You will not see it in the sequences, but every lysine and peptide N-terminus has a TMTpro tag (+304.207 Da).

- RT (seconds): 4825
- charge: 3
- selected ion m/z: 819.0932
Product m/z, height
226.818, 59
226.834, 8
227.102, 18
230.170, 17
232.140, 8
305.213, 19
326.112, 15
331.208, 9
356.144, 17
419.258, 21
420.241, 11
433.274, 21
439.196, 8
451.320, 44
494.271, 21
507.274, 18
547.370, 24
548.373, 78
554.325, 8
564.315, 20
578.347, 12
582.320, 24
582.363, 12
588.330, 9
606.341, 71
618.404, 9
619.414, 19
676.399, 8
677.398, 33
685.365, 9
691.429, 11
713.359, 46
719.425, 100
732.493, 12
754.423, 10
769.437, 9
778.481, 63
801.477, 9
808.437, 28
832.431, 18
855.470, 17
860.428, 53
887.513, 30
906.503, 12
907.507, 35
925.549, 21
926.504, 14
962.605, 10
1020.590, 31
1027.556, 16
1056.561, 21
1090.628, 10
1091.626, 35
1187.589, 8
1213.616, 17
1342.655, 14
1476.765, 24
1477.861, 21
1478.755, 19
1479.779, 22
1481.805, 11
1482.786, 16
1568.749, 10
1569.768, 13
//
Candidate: DSVIPAPEEGETATFIYVGR
Assignment confidence: 99%
Modified residues: only the fixed ones
Formula: C104[13C]7H172N24[15N]2O36
Theoretical neutral mass: 2454.2603 Da
Intensity explained: 30%
Bonds covered: 14 of 19
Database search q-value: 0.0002
Measured neutral mass: 2454.258 Da
Residues whose order the peaks leave open: P5-A6, P7-E8, G10-E11, F15-I16, G19-R20
Peaks accounted for:
- y2, 232.140
- tag ion, 305.213
- y3, 331.208
- internal-PEE, 356.144
- b1, 420.241
- y4, 494.271
- b2, 507.274
- a3, 578.347
- b3-H2O, 588.330
- b3, 606.341
- a4, 691.429
- b4, 719.425
- y6, 754.423
- y7, 855.470
- b6, 887.513
- y8, 926.504
- y9, 1027.556
- y11, 1213.616
- y12, 1342.655
- y14, 1568.749
Further peaks fit a co-eluting peptide: QMIMVLAPK (2+, m/z 820.00): y1 451.320, y2 548.373, b2 564.315, b3 677.398, y4 732.493, b4 808.437, b5 907.507, y6 962.605, b6 1020.590, b7 1091.626

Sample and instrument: The proteins underwent trypsin digestion. Spectra were acquired on Orbitrap Fusion Lumos.